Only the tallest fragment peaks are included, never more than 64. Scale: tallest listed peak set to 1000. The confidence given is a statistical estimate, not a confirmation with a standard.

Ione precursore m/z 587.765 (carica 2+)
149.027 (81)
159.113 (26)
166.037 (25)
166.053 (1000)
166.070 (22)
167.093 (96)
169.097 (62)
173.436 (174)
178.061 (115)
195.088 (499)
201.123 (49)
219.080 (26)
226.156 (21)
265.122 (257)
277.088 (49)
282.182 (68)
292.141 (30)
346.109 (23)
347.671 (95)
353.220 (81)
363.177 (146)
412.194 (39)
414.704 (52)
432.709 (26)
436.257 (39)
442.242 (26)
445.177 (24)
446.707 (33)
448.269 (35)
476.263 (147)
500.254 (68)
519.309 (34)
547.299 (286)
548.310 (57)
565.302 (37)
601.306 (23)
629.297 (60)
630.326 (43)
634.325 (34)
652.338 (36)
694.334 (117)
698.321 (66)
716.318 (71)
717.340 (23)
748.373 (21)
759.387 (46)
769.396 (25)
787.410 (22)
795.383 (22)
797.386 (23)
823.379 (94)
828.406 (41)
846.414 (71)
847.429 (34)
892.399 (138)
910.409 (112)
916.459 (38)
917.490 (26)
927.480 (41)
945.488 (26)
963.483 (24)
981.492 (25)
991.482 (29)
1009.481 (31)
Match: GHPALAM(ox)ESVM(ox)
Estimated confidence: high, 99%
PTMs: oxidation on M7 and oxidation on M11; Theoretical neutral mass: 1173.5158 Da; Explained intensity: 71%; Backbone bonds with an ion: 9 of 10; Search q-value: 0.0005; Protein: CO-methylating acetyl-CoA synthase (CD630_07280, Q189S5); Residues: 698-708; Organism: Clostridioides difficile; Order not fixed by the main ion series: G1-H2
Assignments:
* 166.053 = y1+
* 167.093 = a2+
* 169.097 = int PA
* 195.088 = b2+
* 201.123 = y2-CH4SO+
* 219.080 = int AM(ox)
* 265.122 = y2+
* 277.088 = int M(ox)E
* 282.182 = int PAL
* 292.141 = b3+
* 347.671 = b7++
* 353.220 = int PALA
* 363.177 = b4+
* 412.194 = b8++
* 446.707 = b9-H2O++
* 448.269 = a5+
* 476.263 = b5+
* 500.254 = int PALAM(ox)
* 547.299 = b6+
* 629.297 = int PALAM(ox)E
* 694.334 = b7+
* 795.383 = a8+
* 823.379 = b8+
* 846.414 = b9-CH4SO+
* 892.399 = b9-H2O+
* 910.409 = b9+
* 1009.481 = b10+

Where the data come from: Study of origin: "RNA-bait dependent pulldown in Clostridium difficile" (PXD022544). This sample is of Clostridioides difficile 630 origin. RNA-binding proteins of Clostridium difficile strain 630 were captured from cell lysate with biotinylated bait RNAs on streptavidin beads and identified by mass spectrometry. Experimental condition: strain: 630; material: cell lysate; extract: RNA-bait pull-down eluate (streptavidin beads). Enzymatic digestion was performed using trypsin. MS2 spectra: HCD, acquired on Orbitrap Fusion.